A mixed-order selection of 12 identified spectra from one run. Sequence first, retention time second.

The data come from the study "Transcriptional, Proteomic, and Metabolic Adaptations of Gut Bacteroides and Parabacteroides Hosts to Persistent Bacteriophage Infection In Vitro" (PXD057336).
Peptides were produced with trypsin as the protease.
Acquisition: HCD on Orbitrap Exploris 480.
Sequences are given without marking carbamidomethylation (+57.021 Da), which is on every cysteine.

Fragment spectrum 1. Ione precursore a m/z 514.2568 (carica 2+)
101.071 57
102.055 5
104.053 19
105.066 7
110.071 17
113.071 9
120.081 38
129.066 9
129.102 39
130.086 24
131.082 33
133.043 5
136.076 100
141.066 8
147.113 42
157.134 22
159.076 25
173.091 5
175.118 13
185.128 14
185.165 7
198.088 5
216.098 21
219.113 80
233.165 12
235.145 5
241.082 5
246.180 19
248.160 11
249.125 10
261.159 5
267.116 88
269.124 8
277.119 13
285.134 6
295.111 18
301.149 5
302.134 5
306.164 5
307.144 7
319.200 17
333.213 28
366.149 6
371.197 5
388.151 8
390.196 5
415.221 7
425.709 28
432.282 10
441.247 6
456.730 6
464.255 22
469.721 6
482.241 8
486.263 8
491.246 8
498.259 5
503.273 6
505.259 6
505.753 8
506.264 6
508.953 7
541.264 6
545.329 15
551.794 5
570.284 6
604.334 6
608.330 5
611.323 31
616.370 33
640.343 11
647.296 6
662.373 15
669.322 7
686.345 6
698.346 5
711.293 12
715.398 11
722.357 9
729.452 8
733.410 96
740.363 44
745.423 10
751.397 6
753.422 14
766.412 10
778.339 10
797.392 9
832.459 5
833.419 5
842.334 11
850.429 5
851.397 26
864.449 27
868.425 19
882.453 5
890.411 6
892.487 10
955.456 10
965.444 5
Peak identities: 147.11 is y1; 248.16 is y2; 319.20 is y3; 432.28 is y4; 662.37 is y6; 733.41 is y7; 864.45 is y8; 295.11 is b2; 366.15 is b3; 129.10 is y1-H2O; 130.09 is y1-NH3; 715.40 is y7-H2O; 267.12 is a2; 505.26 is p-H2O²⁺; 505.75 is p-NH3²⁺; 302.13 is int. ATE; 415.22 is int. ATEL; 102.06 is imm. E; 104.05 is imm. M; 136.08 is imm. Y
ID: YMATELATK
Confidence in the match: 90%
Not ruled out: -
Likely interfering peptide: ASQEFMSVK/2 at m/z 513.75, with 159.08 is b2; 246.18 is y2; 333.21 is y3; 464.26 is y4; 611.32 is y5; 740.36 is y6; 868.43 is y7; 955.46 is y8
Retention time: 47.3 min

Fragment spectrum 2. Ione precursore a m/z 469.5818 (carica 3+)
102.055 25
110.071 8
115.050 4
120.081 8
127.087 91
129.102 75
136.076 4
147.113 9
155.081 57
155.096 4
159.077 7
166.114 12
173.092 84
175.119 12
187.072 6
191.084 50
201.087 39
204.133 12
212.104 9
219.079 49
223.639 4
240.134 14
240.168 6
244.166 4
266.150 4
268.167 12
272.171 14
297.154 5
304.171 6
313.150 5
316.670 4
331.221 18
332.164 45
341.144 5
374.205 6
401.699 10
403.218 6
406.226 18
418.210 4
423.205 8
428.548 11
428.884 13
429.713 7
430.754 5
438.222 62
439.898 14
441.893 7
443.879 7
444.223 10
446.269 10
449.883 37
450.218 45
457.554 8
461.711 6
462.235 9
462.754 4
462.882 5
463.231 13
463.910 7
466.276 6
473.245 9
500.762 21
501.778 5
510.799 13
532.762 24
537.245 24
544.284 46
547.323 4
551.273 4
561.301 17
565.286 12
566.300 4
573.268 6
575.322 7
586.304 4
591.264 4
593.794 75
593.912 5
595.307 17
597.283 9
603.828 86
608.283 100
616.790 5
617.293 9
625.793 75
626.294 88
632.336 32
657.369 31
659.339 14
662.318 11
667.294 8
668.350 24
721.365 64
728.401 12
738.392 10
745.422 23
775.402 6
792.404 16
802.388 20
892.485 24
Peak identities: 147.11 is y1; 204.13 is y2; 446.27 is y4; 223.64 is y4²⁺; 561.30 is y5; 632.34 is y6; 316.67 is y6²⁺; 745.42 is y7; 892.49 is y8; 510.80 is y9²⁺; 575.32 is y10²⁺; 603.83 is y11²⁺; 668.35 is y12²⁺; 201.09 is b2; 662.32 is b6; 775.40 is b7; 129.10 is y1-H2O; 728.40 is y7-NH3; 566.30 is y10-H2O²⁺; 595.31 is y11-NH3²⁺; 659.34 is y12-H2O²⁺; 593.79 is b11-NH3²⁺; 173.09 is a2; 463.91 is p-NH3³⁺; 462.24 is int. GEKF; 102.06 is imm. E; 120.08 is imm. F
ID: AEGEKFLADNKGK
Confidence in the match: 99%
Not ruled out: -
Likely interfering peptide: M[Oxidation]AIANTM[Oxidation]R/2 at m/z 470.22, with 175.12 is y1; 219.08 is b2; 332.16 is b3; 423.21 is y3; 537.25 is y4; 608.28 is y5; 721.37 is y6; 792.40 is y7
Retention time: 35.6 min

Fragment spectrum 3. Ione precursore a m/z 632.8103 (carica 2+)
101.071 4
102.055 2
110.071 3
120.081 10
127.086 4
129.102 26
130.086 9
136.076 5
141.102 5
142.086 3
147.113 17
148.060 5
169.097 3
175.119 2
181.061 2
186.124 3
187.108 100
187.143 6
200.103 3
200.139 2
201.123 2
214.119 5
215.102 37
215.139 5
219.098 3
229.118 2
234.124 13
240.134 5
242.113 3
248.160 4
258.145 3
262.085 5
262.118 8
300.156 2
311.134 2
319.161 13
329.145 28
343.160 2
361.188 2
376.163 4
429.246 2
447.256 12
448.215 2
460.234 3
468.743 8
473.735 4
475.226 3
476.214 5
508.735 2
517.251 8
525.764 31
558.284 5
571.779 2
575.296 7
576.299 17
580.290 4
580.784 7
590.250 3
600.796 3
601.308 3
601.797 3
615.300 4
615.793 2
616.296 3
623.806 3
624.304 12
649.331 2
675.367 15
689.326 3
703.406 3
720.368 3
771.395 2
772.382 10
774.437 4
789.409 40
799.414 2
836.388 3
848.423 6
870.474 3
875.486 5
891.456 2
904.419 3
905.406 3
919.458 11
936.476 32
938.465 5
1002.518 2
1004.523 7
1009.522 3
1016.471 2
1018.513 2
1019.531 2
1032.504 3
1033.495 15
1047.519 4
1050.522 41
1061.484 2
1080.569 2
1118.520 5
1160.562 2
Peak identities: 147.11 is y1; 319.16 is y3; 447.26 is y4; 576.30 is y5; 675.37 is y6; 789.41 is y7; 936.48 is y8; 468.74 is y8²⁺; 1050.52 is y9; 525.76 is y9²⁺; 575.30 is y10²⁺; 215.10 is b2; 329.15 is b3; 476.21 is b4; 689.33 is b6; 473.74 is b8²⁺; 1118.52 is b10; 129.10 is y1-H2O; 130.09 is y1-NH3; 429.25 is y4-H2O; 558.28 is y5-H2O; 771.40 is y7-H2O; 772.38 is y7-NH3; 919.46 is y8-NH3; 460.23 is y8-NH3²⁺; 1032.50 is y9-H2O; 1033.50 is y9-NH3; 517.25 is y9-NH3²⁺; 311.13 is b3-H2O; 187.11 is a2; 623.81 is p-H2O²⁺; 624.30 is p-NH3²⁺; 186.12 is int. KG; 201.12 is int. VE-CO; 214.12 is int. VN; 229.12 is int. VE; 234.12 is int. NF-CO; 240.13 is int. EK-H2O; 258.15 is int. EK; 262.12 is int. NF; 343.16 is int. NVE; 361.19 is int. VNF; 376.16 is int. NFN; 475.23 is int. VNFN; 102.06 is imm. E; 120.08 is imm. F
ID: DVNFNVEKGDK
Confidence in the match: 99%
Not ruled out: -
Retention time: 43.5 min

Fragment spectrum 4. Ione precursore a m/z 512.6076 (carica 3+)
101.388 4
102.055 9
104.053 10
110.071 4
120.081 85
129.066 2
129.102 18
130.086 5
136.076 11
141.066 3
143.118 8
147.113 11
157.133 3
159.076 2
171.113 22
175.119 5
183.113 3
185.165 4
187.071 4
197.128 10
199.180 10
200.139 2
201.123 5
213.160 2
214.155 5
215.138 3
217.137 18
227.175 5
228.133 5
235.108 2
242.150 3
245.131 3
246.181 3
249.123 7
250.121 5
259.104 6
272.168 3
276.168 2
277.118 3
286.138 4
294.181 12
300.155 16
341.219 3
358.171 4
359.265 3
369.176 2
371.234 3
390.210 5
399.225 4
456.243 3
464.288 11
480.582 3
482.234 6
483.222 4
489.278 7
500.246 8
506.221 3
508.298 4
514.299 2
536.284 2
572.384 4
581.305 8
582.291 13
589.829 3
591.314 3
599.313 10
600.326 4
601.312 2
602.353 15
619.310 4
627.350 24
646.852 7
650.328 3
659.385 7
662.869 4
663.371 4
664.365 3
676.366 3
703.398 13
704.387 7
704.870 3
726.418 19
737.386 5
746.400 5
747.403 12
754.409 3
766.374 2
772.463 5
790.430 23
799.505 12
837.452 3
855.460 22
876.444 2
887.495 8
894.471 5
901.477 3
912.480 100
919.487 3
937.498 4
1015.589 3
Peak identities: 147.11 is y1; 246.18 is y2; 359.27 is y3; 602.35 is y6; 703.40 is y7; 790.43 is y8; 937.50 is y9; 242.15 is b2; 500.25 is b5; 599.31 is b6; 129.10 is y1-H2O; 130.09 is y1-NH3; 919.49 is y9-H2O; 369.18 is b4-NH3; 482.23 is b5-H2O; 483.22 is b5-NH3; 581.31 is b6-H2O; 582.29 is b6-NH3; 214.16 is a2; 259.10 is int. SGN; 358.17 is int. SGNV; 120.08 is imm. F
ID: QISGNVFSTGADLVK
Confidence in the match: 99%
Not ruled out: -
Likely interfering peptide: IGEVYGIFK/2 at m/z 513.29, with 171.11 is b2; 294.18 is y2; 300.16 is b3; 399.23 is b4; 464.29 is y4; 619.31 is b6; 627.35 is y5; 726.42 is y6; 855.46 is y7; 912.48 is y8
Retention time: 75.0 min

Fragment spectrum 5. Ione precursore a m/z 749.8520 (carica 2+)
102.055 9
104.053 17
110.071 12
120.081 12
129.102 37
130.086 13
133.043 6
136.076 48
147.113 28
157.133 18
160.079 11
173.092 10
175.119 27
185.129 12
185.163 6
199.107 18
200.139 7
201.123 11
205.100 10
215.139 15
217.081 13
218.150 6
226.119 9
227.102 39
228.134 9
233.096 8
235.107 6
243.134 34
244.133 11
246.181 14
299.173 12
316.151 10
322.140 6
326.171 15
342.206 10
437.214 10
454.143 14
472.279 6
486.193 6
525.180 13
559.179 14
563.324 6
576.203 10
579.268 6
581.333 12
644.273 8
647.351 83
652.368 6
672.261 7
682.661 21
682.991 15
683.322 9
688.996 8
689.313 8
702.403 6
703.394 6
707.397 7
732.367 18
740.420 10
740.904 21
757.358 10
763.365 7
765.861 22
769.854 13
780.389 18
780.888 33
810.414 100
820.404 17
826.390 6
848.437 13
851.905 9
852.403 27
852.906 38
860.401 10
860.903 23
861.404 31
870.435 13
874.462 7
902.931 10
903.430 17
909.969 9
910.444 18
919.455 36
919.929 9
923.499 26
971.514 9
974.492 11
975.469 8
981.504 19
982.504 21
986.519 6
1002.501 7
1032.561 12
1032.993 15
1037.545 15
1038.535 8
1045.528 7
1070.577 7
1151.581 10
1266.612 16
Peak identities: 175.12 is y1; 437.21 is y3; 647.35 is y5; 810.41 is y6; 923.50 is y7; 1037.55 is y8; 1151.58 is y9; 1266.61 is y10; 233.10 is b2; 576.20 is b5; 559.18 is b5-NH3; 672.26 is b6-NH3; 205.10 is a2; 104.05 is imm. M; 120.08 is imm. F; 136.08 is imm. Y
ID: MTDNNIYPIFDR
Confidence in the match: 99%
Not ruled out: -
Retention time: 78.6 min

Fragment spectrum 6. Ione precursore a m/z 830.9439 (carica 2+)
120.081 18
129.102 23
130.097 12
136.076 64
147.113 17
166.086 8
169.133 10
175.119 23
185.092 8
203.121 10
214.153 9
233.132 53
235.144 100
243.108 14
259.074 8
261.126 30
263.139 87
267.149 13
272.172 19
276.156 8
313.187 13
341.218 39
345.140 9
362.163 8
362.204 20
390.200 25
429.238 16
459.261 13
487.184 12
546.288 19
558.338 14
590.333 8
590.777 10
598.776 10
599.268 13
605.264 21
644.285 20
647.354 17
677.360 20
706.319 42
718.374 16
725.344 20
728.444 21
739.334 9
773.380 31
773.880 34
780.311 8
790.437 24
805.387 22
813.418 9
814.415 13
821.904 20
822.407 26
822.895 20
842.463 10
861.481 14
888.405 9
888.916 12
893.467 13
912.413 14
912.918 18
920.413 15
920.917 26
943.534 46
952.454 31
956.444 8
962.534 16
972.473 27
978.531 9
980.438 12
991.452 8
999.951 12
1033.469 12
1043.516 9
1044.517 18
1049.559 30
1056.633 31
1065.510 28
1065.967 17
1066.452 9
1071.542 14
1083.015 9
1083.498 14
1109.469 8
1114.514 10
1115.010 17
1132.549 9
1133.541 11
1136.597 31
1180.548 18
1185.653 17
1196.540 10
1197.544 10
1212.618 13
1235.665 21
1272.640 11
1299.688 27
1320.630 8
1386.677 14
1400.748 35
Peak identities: 175.12 is y1; 459.26 is y4; 558.34 is y5; 728.44 is y7; 943.53 is y9; 1056.63 is y10; 1185.65 is y11; 1299.69 is y12; 1400.75 is y13; 261.13 is b2; 605.26 is b5; 233.13 is a2
ID: M[Oxidation]ITNELNTGLVNAVR
Confidence in the match: 90%
Not ruled out: -
Likely interfering peptide: YVVM[Oxidation]SAPSKDDTPMFVCGVNEK/3 at m/z 830.72, with 147.11 is y1; 263.14 is b2; 276.16 is y2; 390.20 is y3; 546.29 is y5; 706.32 is y6; 805.39 is y7; 952.45 is y8; 1083.50 is y9; 1180.55 is y10
Retention time: 74.6 min

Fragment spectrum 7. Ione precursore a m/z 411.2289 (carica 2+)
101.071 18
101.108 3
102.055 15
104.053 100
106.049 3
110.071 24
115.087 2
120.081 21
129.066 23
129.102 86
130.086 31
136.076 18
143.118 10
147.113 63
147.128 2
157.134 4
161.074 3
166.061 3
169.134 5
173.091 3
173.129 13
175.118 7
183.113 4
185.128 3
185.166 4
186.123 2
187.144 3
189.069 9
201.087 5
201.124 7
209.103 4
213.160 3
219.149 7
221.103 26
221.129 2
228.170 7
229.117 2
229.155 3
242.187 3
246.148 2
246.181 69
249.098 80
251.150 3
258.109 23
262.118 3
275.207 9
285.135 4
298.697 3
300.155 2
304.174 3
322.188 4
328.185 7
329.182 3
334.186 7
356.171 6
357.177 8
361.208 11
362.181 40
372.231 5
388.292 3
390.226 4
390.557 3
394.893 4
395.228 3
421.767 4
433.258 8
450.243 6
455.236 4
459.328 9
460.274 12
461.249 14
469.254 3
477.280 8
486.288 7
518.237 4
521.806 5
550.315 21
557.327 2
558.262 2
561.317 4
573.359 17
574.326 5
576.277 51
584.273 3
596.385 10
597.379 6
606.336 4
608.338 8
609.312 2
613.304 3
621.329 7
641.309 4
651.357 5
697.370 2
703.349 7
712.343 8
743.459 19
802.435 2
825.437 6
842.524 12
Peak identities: 147.11 is y1; 246.18 is y2; 361.21 is y3; 460.27 is y4; 573.36 is y5; 249.10 is b2; 362.18 is b3; 461.25 is b4; 576.28 is b5; 129.10 is y1-H2O; 130.09 is y1-NH3; 228.17 is y2-H2O; 229.16 is y2-NH3; 558.26 is b5-H2O; 221.10 is a2; 334.19 is a3; 433.26 is a4; 328.19 is int. LVD; 101.07 is imm. Q; 101.11 is imm. K; 110.07 is imm. H
ID: [Gln->pyro-Glu]-QHLVDVK
Confidence in the match: 98%
Not ruled out: -
Likely interfering peptide: MGAEVFHALKK/3 at m/z 410.89, with 189.07 is b2; 275.21 is y2; 388.29 is y3; 459.33 is y4; 596.39 is y5; 743.46 is y6; 842.52 is y7
Retention time: 46.9 min

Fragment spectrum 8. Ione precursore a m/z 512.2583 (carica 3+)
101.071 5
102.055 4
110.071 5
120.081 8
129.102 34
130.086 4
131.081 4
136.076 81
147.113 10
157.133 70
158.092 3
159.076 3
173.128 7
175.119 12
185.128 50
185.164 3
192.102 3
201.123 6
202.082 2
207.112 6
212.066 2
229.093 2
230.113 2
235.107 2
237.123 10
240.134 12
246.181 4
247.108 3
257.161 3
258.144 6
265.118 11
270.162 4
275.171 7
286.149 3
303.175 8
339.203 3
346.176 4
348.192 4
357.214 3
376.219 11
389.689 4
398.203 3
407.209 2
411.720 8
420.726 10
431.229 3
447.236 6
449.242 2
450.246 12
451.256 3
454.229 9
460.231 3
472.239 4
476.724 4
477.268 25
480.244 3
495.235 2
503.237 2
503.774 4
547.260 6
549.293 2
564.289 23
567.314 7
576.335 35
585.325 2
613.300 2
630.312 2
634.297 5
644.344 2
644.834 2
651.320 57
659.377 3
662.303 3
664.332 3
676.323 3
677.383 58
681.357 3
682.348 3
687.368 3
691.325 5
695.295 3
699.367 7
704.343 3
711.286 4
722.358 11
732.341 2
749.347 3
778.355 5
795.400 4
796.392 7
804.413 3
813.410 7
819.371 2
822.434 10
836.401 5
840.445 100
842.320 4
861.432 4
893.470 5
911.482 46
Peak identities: 175.12 is y1; 303.18 is y2; 450.25 is y3; 564.29 is y4; 651.32 is y5; 722.36 is y6; 836.40 is y7; 258.14 is b2; 357.21 is b3; 472.24 is b4; 585.33 is b5; 699.37 is b6; 813.41 is b7; 407.21 is b7²⁺; 158.09 is y1-NH3; 286.15 is y2-NH3; 547.26 is y4-NH3; 634.30 is y5-NH3; 704.34 is y6-H2O; 819.37 is y7-NH3; 630.31 is y11-H2O²⁺; 240.13 is b2-H2O; 339.20 is b3-H2O; 454.23 is b4-H2O; 567.31 is b5-H2O; 681.36 is b6-H2O; 795.40 is b7-H2O; 398.20 is b7-H2O²⁺; 102.06 is a1; 101.07 is imm. Q; 120.08 is imm. F
ID: EKVDINNASNFQR
Confidence in the match: 99%
Not ruled out: -
Likely interfering peptide: LAYTVTTQK/2 at m/z 512.79, with 147.11 is y1; 185.13 is b2; 275.17 is y2; 348.19 is b3; 376.22 is y3; 449.24 is b4; 477.27 is y4; 576.34 is y5; 677.38 is y6; 840.45 is y7; 911.48 is y8
Retention time: 44.0 min

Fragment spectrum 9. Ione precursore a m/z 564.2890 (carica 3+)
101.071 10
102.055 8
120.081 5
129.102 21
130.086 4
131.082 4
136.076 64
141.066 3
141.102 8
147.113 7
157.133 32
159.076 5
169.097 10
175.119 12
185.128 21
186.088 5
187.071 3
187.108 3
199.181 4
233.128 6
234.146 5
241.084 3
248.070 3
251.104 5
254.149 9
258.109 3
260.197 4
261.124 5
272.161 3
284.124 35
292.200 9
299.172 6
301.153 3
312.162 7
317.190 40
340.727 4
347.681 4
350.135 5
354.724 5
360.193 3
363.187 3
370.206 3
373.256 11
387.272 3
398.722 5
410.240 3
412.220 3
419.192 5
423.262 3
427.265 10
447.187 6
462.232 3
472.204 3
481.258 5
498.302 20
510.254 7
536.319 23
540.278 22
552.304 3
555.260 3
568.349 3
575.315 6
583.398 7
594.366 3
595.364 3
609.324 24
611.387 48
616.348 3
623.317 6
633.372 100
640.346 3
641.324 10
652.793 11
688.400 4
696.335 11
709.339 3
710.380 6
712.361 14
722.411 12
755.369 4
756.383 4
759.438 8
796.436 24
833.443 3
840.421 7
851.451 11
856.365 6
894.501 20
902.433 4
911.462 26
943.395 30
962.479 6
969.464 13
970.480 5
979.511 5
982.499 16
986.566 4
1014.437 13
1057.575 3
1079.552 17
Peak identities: 147.11 is y1; 260.20 is y2; 423.26 is y3; 552.30 is y4; 609.32 is y5; 722.41 is y6; 851.45 is y7; 979.51 is y8; 412.22 is b4; 540.28 is b5; 641.32 is b6; 712.36 is b7; 840.42 is b8; 969.46 is b9; 129.10 is y1-H2O; 130.09 is y1-NH3; 833.44 is y7-H2O; 962.48 is y8-NH3; 481.26 is y8-H2O²⁺; 696.34 is y12-NH3²⁺; 169.10 is b2-NH3; 623.32 is b6-H2O; 312.16 is b6-H2O²⁺; 347.68 is b7-H2O²⁺; 284.12 is int. GPE; 301.15 is int. QTA; 350.14 is int. GEY; 101.07 is imm. Q; 102.06 is imm. E; 136.08 is imm. Y
ID: KGPEQTAQEIGEYLK
Confidence in the match: 90%
Not ruled out: -
Likely interfering peptide: ALKGQIPADYPYVVR/3 at m/z 563.98, with 175.12 is y1; 185.13 is b2; 373.26 is y3; 498.30 is b5; 536.32 is y4; 611.39 is b6; 633.37 is y5; 796.44 is y6; 894.50 is b9; 911.46 is y7; 982.50 is y8; 1057.58 is b10; 1079.55 is y9
Retention time: 61.9 min

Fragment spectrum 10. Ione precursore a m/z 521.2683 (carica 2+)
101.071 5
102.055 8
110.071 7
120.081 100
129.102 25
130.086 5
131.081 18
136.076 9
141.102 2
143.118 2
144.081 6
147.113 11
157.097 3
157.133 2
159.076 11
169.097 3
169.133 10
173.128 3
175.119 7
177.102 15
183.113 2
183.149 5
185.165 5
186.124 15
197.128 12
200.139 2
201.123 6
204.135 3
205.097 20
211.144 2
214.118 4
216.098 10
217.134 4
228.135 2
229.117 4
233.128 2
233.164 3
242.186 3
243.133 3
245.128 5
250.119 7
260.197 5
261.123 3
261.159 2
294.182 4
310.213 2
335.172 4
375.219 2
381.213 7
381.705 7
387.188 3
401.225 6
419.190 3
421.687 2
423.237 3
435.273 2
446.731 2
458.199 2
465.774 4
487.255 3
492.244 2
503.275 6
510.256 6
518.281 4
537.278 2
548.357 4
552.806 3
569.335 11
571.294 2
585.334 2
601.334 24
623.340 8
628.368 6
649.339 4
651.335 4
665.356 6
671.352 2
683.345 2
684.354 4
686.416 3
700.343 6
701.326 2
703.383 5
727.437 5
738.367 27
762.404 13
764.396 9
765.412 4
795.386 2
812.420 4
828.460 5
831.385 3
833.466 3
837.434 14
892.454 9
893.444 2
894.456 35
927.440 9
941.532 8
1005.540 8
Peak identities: 147.11 is y1; 294.18 is y2; 381.21 is y3; 510.26 is y4; 623.34 is y5; 738.37 is y6; 837.43 is y7; 894.46 is y8; 205.10 is b2; 419.19 is b4; 129.10 is y1-H2O; 130.09 is y1-NH3; 492.24 is y4-H2O; 177.10 is a2; 102.06 is imm. E; 120.08 is imm. F
ID: FGVDIESFK
Confidence in the match: 99%
Not ruled out: -
Likely interfering peptide: IKLASDVAPFLEEK/3 at m/z 520.63, with 242.19 is b2; 518.28 is y4; 628.37 is b6; 727.44 is b7; 762.40 is y6
Retention time: 77.1 min

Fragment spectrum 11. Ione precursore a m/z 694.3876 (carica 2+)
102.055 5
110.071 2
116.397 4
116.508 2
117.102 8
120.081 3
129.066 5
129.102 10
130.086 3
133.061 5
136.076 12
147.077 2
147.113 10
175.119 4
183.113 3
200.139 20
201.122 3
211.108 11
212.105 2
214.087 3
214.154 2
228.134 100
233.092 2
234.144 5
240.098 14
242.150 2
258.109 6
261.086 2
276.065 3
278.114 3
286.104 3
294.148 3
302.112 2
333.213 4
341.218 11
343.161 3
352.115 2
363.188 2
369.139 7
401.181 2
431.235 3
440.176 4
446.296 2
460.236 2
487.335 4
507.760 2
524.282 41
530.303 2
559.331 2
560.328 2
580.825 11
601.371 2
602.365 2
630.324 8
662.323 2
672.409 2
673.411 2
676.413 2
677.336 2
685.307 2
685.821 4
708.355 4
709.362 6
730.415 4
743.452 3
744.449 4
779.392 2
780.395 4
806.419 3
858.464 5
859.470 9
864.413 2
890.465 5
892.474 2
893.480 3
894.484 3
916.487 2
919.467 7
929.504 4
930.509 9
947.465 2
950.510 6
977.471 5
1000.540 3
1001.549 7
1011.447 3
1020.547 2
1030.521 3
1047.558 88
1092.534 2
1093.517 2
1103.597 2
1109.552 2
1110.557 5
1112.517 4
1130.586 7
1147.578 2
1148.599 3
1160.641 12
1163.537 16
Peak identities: 147.11 is y1; 487.34 is y4; 602.37 is y5; 730.42 is y6; 893.48 is y7; 950.51 is y8; 1047.56 is y9; 524.28 is y9²⁺; 1160.64 is y10; 580.83 is y10²⁺; 228.13 is b2; 341.22 is b3; 129.10 is y1-H2O; 130.09 is y1-NH3; 211.11 is b2-NH3; 200.14 is a2; 214.15 is int. QI-CO; 242.15 is int. QI; 136.08 is imm. Y; 894.48 is y7 13C
ID: VQIPGYQDALRK
Confidence in the match: 99%
Not ruled out: -
Retention time: 55.5 min

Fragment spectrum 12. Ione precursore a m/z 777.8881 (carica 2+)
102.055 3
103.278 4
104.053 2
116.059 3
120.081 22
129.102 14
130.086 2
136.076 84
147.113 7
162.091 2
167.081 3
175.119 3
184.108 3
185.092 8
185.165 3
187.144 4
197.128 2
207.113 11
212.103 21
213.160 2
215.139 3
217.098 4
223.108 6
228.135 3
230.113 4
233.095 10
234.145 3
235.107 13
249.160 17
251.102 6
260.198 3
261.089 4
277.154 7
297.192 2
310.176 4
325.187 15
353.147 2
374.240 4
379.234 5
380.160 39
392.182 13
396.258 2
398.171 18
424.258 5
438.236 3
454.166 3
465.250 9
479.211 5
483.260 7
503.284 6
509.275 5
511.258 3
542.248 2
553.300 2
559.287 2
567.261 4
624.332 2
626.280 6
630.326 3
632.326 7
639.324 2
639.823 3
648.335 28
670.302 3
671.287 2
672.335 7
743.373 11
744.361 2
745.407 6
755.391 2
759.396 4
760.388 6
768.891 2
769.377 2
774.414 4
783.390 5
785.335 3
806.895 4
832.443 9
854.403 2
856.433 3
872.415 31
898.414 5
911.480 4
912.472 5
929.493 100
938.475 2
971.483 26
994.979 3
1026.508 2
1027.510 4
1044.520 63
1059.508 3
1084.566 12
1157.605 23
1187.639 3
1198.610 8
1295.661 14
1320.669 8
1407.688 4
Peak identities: 147.11 is y1; 260.20 is y2; 374.24 is y3; 503.28 is y4; 632.33 is y5; 745.41 is y6; 832.44 is y7; 929.49 is y8; 465.25 is y8²⁺; 1044.52 is y9; 1157.61 is y10; 1320.67 is y11; 1407.69 is y12; 235.11 is b2; 398.17 is b3; 511.26 is b4; 626.28 is b5; 129.10 is y1-H2O; 130.09 is y1-NH3; 911.48 is y8-H2O; 912.47 is y8-NH3; 1026.51 is y9-H2O; 217.10 is b2-H2O; 380.16 is b3-H2O; 207.11 is a2; 483.26 is a4; 769.38 is p-NH3²⁺; 167.08 is int. PS-H2O; 185.09 is int. PS; 223.11 is int. SY-CO; 228.14 is int. NL; 249.16 is int. YI-CO; 251.10 is int. SY; 277.15 is int. YI; 392.18 is int. YID; 479.21 is int. SYID; 670.30 is int. PSLEEN; 102.06 is imm. E; 120.08 is imm. F; 136.08 is imm. Y
ID: FSYIDPSLEENLK
Confidence in the match: 99%
Not ruled out: -
Likely interfering peptide: EMPNLVEAYAQYK/2 at m/z 778.38, with 261.09 is b2; 310.18 is y2; 438.24 is y3; 509.28 is y4; 672.34 is y5; 743.37 is y6; 872.42 is y7; 971.48 is y8; 1084.57 is y9; 1198.61 is y10; 1295.66 is y11
Retention time: 82.2 min